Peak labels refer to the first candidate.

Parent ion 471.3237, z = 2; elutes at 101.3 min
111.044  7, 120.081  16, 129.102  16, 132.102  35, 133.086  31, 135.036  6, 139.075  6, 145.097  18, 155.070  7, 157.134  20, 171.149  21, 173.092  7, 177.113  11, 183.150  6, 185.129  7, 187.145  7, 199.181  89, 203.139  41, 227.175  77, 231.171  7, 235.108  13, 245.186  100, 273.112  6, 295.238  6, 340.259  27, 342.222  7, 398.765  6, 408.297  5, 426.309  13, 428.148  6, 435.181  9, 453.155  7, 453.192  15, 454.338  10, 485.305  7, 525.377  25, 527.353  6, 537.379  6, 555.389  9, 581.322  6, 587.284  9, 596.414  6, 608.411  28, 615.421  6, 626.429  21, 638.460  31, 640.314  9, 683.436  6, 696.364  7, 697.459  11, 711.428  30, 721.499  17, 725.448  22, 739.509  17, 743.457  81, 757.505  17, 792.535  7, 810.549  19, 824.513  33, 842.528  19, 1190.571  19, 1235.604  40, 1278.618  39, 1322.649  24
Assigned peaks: {"132.102": "y1+", "157.134": "a2+", "185.129": "b2+", "203.139": "y2+", "408.297": "b4-H2O+", "426.309": "b4+", "454.338": "int LKLV", "525.377": "b5+", "638.460": "b6+", "721.499": "b7-H2O+", "739.509": "b7+", "792.535": "b8-H2O+", "810.549": "b8+"}
Potential peptides:
1. ALKLVITAL	99%
Modified residues: none
Elemental formula: C45H84N10O11
Calculated mass: 940.6321 Da
Precursor mass error: +0.8 ppm
Share of listed intensity explained: 20%
Protein match: Protein zer-1 homolog (ZER1, Q7Z7L7)
Residues: 393-401
Taxon: Homo sapiens
Observed mass: 940.633 Da
Order taken from the database: A1-L2, K3-L4

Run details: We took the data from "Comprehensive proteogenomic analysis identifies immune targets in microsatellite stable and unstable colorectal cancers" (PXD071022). Species sampled: Homo sapiens. Sample conditions: material: primary tumor tissue (colon); clinical group: colorectal adenocarcinoma; extract: HLA class I peptides (W6/32 immunoprecipitation). Measurement was carried out with no protease digestion. Mass spectrometer used: Orbitrap Ascend.